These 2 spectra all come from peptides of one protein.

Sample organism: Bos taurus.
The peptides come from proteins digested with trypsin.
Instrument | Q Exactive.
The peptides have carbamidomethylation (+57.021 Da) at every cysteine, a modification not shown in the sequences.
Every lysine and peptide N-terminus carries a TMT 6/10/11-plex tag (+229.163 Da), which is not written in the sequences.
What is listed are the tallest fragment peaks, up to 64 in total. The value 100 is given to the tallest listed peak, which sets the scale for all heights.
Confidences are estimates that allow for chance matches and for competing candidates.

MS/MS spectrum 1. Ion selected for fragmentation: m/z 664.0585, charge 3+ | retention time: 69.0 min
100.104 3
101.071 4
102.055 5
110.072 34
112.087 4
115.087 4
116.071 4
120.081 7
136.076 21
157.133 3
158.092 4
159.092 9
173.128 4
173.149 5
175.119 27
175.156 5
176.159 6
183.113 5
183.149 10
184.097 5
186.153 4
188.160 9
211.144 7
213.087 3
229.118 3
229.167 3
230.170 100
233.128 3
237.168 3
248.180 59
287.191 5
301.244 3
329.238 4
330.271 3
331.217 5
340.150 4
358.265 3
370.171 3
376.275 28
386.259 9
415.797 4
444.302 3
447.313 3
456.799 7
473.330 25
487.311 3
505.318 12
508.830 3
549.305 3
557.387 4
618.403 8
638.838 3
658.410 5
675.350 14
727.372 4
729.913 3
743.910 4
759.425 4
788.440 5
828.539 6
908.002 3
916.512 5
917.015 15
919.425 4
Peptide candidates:
#1 GVSSDLWGEKPK | 99%
Marked peaks: 230.170 tag ion | 376.275 y1 | 473.330 y2 | 675.350 b5 | 159.092 imm. W | 386.259 b2 | 287.191 b1 | 658.410 y7^2 | 102.055 imm. E | 788.440 b6 | 759.425 b10^2 | 415.797 y3^2 | 358.265 a2 | 237.168 y2^2 | 508.830 y5^2

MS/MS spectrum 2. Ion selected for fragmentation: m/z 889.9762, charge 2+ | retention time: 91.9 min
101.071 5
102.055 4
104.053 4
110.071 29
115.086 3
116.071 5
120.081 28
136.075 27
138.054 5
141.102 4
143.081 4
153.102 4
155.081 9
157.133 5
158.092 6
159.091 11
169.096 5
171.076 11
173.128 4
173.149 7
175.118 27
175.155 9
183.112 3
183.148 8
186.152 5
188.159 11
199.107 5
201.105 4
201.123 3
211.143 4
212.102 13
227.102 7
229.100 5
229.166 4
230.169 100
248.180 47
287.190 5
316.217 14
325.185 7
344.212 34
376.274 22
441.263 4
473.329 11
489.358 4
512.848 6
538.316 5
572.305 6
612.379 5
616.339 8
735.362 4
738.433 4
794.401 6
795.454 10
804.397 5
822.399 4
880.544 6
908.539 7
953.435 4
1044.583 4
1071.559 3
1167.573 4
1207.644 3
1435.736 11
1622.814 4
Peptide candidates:
#1 NPMYSMITPNILR | 99%
Marked peaks: 230.169 tag ion | 344.212 b1 | 136.075 imm. Y | 175.118 y1 | 316.217 a1 | 1435.736 y12 | 325.185 int(PNI) | 794.401 a5 | 572.305 b3 | 158.092 y1-17 | 612.379 y5 | 1044.583 y9 | 822.399 b5 | 104.053 imm. M | 953.435 b6 | 441.263 b2 | 735.362 b4 | 1167.573 b8 | 1207.644 y10

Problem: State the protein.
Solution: Complement C3 (C3, Q2UVX4).